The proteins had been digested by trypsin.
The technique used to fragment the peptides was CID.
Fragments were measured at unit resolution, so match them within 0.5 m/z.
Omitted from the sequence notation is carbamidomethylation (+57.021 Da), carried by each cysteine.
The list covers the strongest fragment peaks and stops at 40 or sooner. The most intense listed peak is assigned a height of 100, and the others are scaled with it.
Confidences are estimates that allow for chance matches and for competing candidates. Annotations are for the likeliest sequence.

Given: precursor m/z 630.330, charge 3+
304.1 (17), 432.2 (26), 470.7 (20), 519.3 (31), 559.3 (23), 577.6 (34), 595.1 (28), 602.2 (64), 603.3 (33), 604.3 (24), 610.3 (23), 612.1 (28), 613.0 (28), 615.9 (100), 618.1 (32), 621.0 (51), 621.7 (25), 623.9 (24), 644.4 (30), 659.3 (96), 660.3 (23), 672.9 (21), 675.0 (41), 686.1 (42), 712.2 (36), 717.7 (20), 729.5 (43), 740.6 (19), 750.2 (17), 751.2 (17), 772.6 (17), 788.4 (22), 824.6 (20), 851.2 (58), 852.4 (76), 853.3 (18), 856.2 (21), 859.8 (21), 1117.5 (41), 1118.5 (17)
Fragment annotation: 304.1 (y2 +ER); 432.2 (y3 +Q); 602.2 (y5 +GL); 659.3 (y6 +G); 686.1 (y13^2); 750.2 (y14^2 +Q); 859.8 (y16^2 +GY); 519.3 (b5); 1117.5 (b11); 559.3 (b11^2); 615.9 (b12^2 +L); 644.4 (b13^2 +G); 672.9 (b14^2 +G); 729.5 (b15^2 +L); 603.3 (y5+i); 660.3 (y6+i); 1118.5 (b11+i)
Match: AVGYQPTLATDLGGLQER (almost certain, 99%)
Modifications: none
Monoisotopic mass: 1887.9690 Da
Cleavages seen: 9 of 17
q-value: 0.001
Neutral mass: 1887.968 Da
Termini: one end was not made by the enzyme
Stretches of unproven order: A1-V2, G3-Y4, P6-D11, E17-R18